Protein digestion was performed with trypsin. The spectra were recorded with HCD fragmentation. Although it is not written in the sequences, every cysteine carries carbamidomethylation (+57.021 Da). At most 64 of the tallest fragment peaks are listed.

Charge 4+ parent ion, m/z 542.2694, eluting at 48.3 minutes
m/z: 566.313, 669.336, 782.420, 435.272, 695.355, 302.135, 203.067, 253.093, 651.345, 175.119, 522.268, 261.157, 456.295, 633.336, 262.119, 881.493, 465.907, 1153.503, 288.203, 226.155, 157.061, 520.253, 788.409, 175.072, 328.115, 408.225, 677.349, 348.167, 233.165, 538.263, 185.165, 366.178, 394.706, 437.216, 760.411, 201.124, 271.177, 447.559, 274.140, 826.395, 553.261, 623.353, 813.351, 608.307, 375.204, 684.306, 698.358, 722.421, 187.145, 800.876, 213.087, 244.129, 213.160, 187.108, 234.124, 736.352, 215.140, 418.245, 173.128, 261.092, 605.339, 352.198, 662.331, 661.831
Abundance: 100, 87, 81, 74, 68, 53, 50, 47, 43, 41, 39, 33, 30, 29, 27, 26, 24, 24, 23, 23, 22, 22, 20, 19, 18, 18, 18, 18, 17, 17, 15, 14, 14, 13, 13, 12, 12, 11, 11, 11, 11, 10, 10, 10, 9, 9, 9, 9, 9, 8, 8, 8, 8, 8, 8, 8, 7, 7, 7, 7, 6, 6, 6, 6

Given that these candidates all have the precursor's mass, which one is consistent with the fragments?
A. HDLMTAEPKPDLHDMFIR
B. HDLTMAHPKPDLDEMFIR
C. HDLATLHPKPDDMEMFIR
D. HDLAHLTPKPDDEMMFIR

Pick C, HDLATLHPKPDDMEMFIR. Matches (b and y ions) = 7 for A, 9 for B, 17 for C and 13 for D.

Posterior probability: 99%
Assigned peaks:
175.119 y1
187.145 int(TL-CO)
213.087 int(PD)
215.140 int(TL)
226.155 int(PK)
253.093 b2
261.092 int(ME)
271.177 y2-NH3
288.203 y2
328.115 int(PDD)
348.167 b3-H2O
352.198 int(TLH)
366.178 b3
394.706 b7 2+
418.245 y3-NH3
435.272 y3
437.216 b4
447.559 b12 3+
520.253 b5-H2O
538.263 b5
553.261 int(PKPDD)
566.313 y4
623.353 a6
633.336 b6-H2O
651.345 b6
661.831 b12-H2O 2+
662.331 b12-H2O 2+ isotope
677.349 y5-H2O
684.306 int(PKPDDM)
695.355 y5
736.352 b13 2+
760.411 a7
788.409 b7
800.876 b14 2+
826.395 y6
1153.503 y9